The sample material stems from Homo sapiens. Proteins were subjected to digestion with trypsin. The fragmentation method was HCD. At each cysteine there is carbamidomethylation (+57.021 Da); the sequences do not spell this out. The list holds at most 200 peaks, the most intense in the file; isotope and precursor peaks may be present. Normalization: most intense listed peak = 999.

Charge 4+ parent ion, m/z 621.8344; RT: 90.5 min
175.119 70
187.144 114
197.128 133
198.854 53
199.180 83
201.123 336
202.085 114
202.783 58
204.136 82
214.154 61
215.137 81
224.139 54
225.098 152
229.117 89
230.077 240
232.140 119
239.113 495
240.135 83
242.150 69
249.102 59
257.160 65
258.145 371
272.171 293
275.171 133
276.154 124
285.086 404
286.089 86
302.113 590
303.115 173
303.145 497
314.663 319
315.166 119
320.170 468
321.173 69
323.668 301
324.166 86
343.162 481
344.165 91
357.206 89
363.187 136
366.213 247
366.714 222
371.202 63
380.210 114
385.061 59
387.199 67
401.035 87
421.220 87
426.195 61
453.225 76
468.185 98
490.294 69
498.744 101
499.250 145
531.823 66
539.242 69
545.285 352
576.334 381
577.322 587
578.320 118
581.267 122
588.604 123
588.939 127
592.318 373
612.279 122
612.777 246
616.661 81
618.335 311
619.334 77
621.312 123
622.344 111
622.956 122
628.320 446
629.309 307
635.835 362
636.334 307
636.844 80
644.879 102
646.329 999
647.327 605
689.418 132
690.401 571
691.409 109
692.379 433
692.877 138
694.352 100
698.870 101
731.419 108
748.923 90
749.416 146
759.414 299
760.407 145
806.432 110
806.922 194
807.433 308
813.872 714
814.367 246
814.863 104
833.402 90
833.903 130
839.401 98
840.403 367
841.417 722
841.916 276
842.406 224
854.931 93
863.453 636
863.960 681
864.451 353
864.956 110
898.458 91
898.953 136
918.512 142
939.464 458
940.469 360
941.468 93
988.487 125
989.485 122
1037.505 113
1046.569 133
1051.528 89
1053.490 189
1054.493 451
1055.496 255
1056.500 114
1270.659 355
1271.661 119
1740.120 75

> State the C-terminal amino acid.
K, that is, lysine.

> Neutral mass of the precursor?
Neutral mass: 2483.308 Da; formula: (m/z − 1.00728) × 4.

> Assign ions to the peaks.
276.154: y2 +Q[Deamidated]K, 577.322: y5 +STI, 690.401: y6 +L, 918.512: y8 +DI, 1046.569: y9 +Q, 592.318: y10^2 +H, 1270.659: y11 +S, 635.835: y11^2, 692.379: y12^2 +I, 748.923: y13^2 +L, 806.432: y14^2 +D, 863.453: y15^2 +N, 320.170: b2 +YR, 545.285: b4 +PQ, 646.329: b5 +T, 323.668: b5^2, 759.414: b6 +L, 380.210: b6^2, 988.487: b8 +ND, 841.417: b14^2, 258.145: y2-H2O, 854.931: y15-NH3^2, 303.145: b2-NH3, 628.320: b5-H2O, 629.309: b5-NH3, 314.663: b5-H2O^2, 371.202: b6-H2O^2, 618.335: a5, 731.419: a6, 187.144: int TL-CO, 197.128: int TL-H2O, 201.123: int IS, 215.137: int TL, 225.098: int SH, 229.117: int DL, 230.077: int ND, 343.162: int LND, 468.185: int SHQD, 315.166: b5-H2O^2 13C, 321.173: b2 13C, 344.165: int LND 13C, 578.320: y5 13C, 619.334: a5 13C, 636.334: y11^2 13C, 647.327: b5 13C, 691.409: y6 13C, 692.877: y12^2 13C, 841.916: b14^2 13C, 863.960: y15^2 13C, 989.485: b8 13C, 1271.661: y11 13C

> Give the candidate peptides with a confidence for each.
YRPQTLNDLISHQDILSTIQ[Deamidated]K (confidence 98%)

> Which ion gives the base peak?
Peak m/z 646.329 -> b5: the first 5 residues (YRPQT), charge 1+.

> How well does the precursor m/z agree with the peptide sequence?
Error in ppm: +2.6 (calculated m/z 621.8328).

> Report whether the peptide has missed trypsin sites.
No.

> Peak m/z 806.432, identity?
m/z 806.432 is y14^2: the last 14 residues (DLISHQDILSTIQK), charge 2+.